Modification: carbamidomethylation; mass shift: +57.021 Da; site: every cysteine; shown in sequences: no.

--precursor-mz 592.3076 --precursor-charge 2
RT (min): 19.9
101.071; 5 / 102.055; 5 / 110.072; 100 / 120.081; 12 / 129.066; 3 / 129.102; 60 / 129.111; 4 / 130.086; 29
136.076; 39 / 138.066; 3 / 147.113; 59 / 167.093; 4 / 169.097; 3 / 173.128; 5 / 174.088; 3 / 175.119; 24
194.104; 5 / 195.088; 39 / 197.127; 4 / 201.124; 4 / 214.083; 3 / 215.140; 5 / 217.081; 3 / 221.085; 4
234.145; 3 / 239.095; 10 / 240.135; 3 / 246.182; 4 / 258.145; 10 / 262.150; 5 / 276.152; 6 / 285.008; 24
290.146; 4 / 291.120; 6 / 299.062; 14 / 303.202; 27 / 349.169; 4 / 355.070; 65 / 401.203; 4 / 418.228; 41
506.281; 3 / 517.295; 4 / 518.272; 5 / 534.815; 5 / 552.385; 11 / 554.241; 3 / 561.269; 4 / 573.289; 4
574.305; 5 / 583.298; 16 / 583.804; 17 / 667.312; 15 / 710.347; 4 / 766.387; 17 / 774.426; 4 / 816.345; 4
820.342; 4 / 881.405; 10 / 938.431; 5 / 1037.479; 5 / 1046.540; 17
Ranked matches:
#1 HGNTSGLVDGVK [0.99]
Modified residues: none | Molecular formula: C49H82N16O18 | Theoretical neutral mass: 1182.5993 Da | Mass error: +1.1 ppm | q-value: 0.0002 | Source protein: DIS3-like exonuclease 2 (Dis3l2, Q8CI75) | Location: 178-189 | Taxon: Mus musculus | Residues the ladder does not order: N3-T4, S5-G6
Ion assignments: 110.072 (immonium H), 129.102 (y1-H2O), 130.086 (y1-NH3), 147.113 (y1), 167.093 (a2), 195.088 (b2), 240.135 (internal-SGL-H2O), 246.182 (y2), 258.145 (internal-SGL), 291.120 (b3-H2O), 303.202 (y3), 401.203 (y4-NH3), 418.228 (y4), 517.295 (y5), 554.241 (b6), 583.298 (precursor-H2O++), 583.804 (precursor-NH3++), 667.312 (b7), 766.387 (b8), 774.426 (y8), 881.405 (b9), 938.431 (b10), 1046.540 (y11)

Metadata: The sample under study is from Mus musculus. Conditions of this sample: material: brain lysate; extract: RNA pulldown eluate (biotin elution). Digestion enzyme: trypsin. Acquired on Q Exactive HF.